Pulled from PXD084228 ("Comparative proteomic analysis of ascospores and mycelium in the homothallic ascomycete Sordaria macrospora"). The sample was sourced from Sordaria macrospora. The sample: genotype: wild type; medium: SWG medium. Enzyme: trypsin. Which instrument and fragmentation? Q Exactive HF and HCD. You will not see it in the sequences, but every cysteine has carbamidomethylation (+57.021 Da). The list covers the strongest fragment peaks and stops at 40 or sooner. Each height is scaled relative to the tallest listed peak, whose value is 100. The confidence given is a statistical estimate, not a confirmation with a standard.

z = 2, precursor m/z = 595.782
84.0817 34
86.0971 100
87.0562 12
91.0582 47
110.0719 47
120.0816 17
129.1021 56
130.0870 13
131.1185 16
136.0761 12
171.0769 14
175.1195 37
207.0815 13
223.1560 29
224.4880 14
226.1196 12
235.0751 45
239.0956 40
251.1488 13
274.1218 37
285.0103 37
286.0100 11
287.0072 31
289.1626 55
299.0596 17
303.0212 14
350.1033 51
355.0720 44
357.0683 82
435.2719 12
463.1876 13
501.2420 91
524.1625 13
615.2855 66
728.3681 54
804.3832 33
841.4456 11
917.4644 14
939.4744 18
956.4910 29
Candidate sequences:
  M[+15.9949]SDLLNPDGGR (99%)
Explained intensity: 45%
Bond coverage: 7 of 10
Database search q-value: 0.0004
From protein: Thiol methyltransferase (SMACR_08373, A0A8S8ZQP5)
Protein positions: 207-217
Precursor neutral mass: 1189.549 Da
Residues whose order the peaks leave open: M1-S2, P7-D8
Matched peaks:
mz,ion
86.10,Imm-L/I
87.06,Imm-N
171.08,b2-CH4SO
175.12,y1
207.08,a2
235.08,b2
289.16,y3
350.10,b3
463.19,b4
501.24,y5
615.29,y6
728.37,y7
841.45,y8
956.49,y9